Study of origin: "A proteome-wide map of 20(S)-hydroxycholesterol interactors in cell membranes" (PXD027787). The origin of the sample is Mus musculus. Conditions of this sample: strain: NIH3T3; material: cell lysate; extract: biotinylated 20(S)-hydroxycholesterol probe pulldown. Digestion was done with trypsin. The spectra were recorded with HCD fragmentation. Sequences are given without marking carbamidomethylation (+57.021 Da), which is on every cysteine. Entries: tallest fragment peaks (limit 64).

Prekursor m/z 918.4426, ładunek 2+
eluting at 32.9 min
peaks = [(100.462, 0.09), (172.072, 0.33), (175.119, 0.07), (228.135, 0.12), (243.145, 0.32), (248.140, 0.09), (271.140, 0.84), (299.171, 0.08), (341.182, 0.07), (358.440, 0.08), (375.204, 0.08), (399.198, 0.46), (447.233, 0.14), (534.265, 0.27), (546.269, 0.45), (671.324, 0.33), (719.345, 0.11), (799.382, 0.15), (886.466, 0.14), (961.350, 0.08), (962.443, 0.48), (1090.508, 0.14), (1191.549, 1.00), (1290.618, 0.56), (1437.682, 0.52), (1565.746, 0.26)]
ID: (carb)-GAVQFVTQYQHSSGQR
Conf.: highly likely, 90%
PTMs: carbamylation on the N-terminus
Elemental formula: C78H118N26O26
Intensity explained: 92%
Taxon: Mus musculus
Fragment assignments:
m/z 172.072: b2+
m/z 175.119: y1+
m/z 228.135: VQ internal
m/z 243.145: a3+
m/z 271.140: b3+
m/z 299.171: AVQ internal
m/z 375.204: VQF internal
m/z 399.198: b4+
m/z 447.233: y4+
m/z 534.265: y5+
m/z 546.269: b5+
m/z 671.324: y6+
m/z 719.345: y12++
m/z 799.382: y7+
m/z 962.443: y8+
m/z 1090.508: y9+
m/z 1191.549: y10+
m/z 1290.618: y11+
m/z 1437.682: y12+
m/z 1565.746: y13+